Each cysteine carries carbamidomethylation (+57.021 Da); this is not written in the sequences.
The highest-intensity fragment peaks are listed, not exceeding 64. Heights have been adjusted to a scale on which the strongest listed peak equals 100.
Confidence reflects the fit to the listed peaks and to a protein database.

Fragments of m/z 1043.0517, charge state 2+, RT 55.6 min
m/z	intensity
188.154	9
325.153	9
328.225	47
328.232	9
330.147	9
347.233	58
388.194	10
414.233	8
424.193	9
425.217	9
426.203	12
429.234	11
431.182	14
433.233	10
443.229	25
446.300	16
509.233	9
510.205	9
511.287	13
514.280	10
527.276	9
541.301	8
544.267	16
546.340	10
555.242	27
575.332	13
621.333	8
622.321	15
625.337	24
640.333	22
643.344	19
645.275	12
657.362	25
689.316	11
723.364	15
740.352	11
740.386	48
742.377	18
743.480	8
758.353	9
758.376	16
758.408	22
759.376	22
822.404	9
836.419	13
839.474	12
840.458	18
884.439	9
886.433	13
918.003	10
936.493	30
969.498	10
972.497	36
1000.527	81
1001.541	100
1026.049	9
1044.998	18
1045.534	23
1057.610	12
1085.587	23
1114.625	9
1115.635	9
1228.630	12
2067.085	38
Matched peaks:
328.225: b3
347.233: y3
426.203: int(PDNV)
429.234: int(TVDI)
443.229: int(LSNQ)
446.300: y4
511.287: b5-H2O
555.242: int(PDNVT(+27.99))
575.332: y5
640.333: b6-NH3
657.362: b6
740.386: b7-H2O
758.408: b7
839.474: b8-H2O
840.458: b8-NH3
972.497: b9
1000.527: y9
1085.587: b10
1228.630: y11
Ranking:
- TILSNQTVDIPDNVT(+27.99)VSLK	80%
- TILSNQTVDIPDNVTVSLK(+27.99)	5%
The site of the modification is ambiguous.
Observed mass: 2084.089 Da

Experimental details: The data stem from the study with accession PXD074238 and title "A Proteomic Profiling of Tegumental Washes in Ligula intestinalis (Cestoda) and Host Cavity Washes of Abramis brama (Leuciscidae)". Sample details: extract: PBS wash with protease inhibitors. Digestion enzyme: trypsin. The mass spectrometer was timsTOF Pro.